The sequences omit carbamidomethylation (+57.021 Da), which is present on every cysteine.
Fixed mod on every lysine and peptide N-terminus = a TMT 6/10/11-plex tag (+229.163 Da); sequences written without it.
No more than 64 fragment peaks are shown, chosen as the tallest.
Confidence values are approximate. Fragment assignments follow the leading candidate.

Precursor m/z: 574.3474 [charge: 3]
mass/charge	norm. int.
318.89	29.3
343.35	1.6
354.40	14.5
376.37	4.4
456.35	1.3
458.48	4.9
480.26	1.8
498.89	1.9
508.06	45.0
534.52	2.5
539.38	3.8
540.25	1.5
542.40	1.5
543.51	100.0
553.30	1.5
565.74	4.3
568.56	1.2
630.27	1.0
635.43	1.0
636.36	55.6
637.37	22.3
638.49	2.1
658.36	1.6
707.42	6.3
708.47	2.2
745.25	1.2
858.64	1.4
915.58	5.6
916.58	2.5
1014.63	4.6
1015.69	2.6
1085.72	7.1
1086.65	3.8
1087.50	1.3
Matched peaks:
- y1, 376.37
- y2, 539.38
- y3, 636.36
- y3^2, 318.89
- y4, 707.42
- y4^2, 354.40
- b6, 858.64
- b7, 915.58
- b7^2, 458.48
- b8, 1014.63
- b8^2, 508.06
- b9, 1085.72
- b9-H2O^2, 534.52
- b3 or b9^2, 543.51
- y2 isotope, 540.25
- y3 isotope, 637.37
- y4 isotope, 708.47
- b7 isotope, 916.58
- b8 isotope, 1015.69
- b9 isotope, 1086.65
Proposed peptide: ILSDSLGVAPYK
How sure: firm, 99%
Competing matches: none in contention
Matched intensity: 93%
Cleavages seen: 6 of 11
Organism: Paratrimastix pyriformis
Neutral mass: 1720.020 Da

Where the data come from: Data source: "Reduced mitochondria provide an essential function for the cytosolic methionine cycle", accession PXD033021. Species sampled: Paratrimastix pyriformis. Experimental condition: material: cells; tmt channels: differential centrifugation subcellular fractions (LOPIT). Digested with trypsin. MS/MS on Orbitrap Fusion, fragmentation by CID. Fragment tolerance: 0.5 m/z.